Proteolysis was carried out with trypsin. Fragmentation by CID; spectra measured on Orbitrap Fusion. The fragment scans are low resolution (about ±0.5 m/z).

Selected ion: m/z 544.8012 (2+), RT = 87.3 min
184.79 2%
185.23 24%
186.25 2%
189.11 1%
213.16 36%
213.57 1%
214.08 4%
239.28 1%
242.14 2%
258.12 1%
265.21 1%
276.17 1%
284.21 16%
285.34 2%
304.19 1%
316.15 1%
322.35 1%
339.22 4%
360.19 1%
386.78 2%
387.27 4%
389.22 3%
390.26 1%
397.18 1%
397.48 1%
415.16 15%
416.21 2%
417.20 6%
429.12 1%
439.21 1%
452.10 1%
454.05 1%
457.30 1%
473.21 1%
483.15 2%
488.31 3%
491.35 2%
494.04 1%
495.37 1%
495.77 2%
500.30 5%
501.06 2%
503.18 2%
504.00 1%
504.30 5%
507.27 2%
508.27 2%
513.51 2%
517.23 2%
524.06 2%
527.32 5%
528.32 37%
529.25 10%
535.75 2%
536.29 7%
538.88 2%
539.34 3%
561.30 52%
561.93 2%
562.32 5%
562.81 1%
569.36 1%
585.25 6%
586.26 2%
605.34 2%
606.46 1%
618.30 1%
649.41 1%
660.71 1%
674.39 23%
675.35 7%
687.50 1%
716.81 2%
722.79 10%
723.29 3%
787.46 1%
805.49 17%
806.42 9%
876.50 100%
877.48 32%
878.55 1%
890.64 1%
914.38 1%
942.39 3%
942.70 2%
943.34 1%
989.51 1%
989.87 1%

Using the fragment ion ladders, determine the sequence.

With m/z 544.8012 and charge 2+, the precursor has a neutral mass of 1087.588 Da.

y series, C-terminal end first, starting from the mass of water plus a proton (19.018):
y? 389.22: +370.20 = unidentified residues
y? 504.30: +115.08 = D
y? 561.30: +57.00 = G
y? 674.39: +113.09 = L/I
y? 805.49: +131.10 = M
y? 876.50: +71.01 = A
Gap between the last y ion and the whole peptide (MH+): 212.10 = perhaps D + P, or L/I + V (order unknown)

Reading the b ions from the N-terminus, with a proton (1.007) as the start:
b2 213.16: +212.15 = perhaps D + P, or L/I + V (order unknown)
b3 284.21: +71.05 = A
b4 415.16: +130.95 = M
b5 528.32: +113.16 = L/I
b6 585.25: +56.93 = G
b? 942.39: +357.14 = unidentified residues
The gap from the last b ion to the whole peptide (MH+, less water) is 128.19, which corresponds to K/Q

Between the cleavages of b 942.39 and y 389.22, by the precursor mass: 242.01 = perhaps E + L/I, or K/Q + N (order unknown)

Partial sequence: [212.15 Da]AMLGD[242.01 Da](K/Q). L is written for L/I.

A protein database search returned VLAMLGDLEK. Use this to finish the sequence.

- VL: calculated 212.152, observed 212.15
- LE: calculated 242.127, observed 242.01
Calculated mass 1087.595 Da; observed 1087.588 Da.

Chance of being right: 0.99
Peak annotations:
m/z 389.22: y3
m/z 504.30: y4
m/z 561.30: y5
m/z 674.39: y6
m/z 805.49: y7
m/z 876.50: y8
m/z 213.16: b2
m/z 284.21: b3
m/z 415.16: b4
m/z 528.32: b5
m/z 585.25: b6
m/z 942.39: b9
m/z 185.23: a2
m/z 387.27: a4
m/z 500.30: a5
m/z 535.75: precursor-H2O++
m/z 416.21: b4 isotope
m/z 529.25: b5 isotope
m/z 586.26: b6 isotope
m/z 675.35: y6 isotope
m/z 806.42: y7 isotope
m/z 877.48: y8 isotope